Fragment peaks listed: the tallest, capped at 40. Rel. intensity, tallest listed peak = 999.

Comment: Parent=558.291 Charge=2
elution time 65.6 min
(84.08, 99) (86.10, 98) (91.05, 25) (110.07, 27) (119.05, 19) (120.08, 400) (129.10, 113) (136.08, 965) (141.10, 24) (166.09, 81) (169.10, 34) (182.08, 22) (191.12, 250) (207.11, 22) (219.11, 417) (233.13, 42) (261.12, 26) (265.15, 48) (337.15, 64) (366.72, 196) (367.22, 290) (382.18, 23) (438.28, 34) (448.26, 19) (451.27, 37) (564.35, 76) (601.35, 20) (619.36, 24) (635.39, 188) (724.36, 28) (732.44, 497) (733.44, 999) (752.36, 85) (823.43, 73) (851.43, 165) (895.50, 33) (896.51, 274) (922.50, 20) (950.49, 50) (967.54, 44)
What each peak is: {"120.08": "immonium F", "136.08": "immonium Y", "166.09": "y1", "265.15": "y2", "724.36": "a6", "752.36": "b6", "823.43": "a7", "851.43": "b7", "922.50": "a8", "950.49": "b8"}
Rank 1: VARMMYVVF
Confidence in the match: fairly high
Modified residues: none
Explained intensity: 32%
Cleavages seen: 3 of 8
Observed mass: 1114.567 Da
Residues the ladder does not order: V1-Y6
Likely also present: FAYPAIRYL, 2+, precursor 557.31. Ions: b2 219.11, b3 382.18, y3 451.27, y4 564.35, y5 635.39, y6 732.44, y7 895.50

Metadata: Organisms in this study: Homo sapiens and Human immunodeficiency virus 1. Experimental condition: strain: CD4.221-C*12:02; material: B lymphoblastoid cells; treatment: HIV-1 NL4-3 PolV472A infection; genotype: virus Pol V472A mutant; time: 3 days post infection; extract: HLA class I peptides (W6/32 immunoprecipitation); fraction: even fraction pool. The peptides went into the measurement without being digested by a protease. Note that the instrument was Q Exactive HF.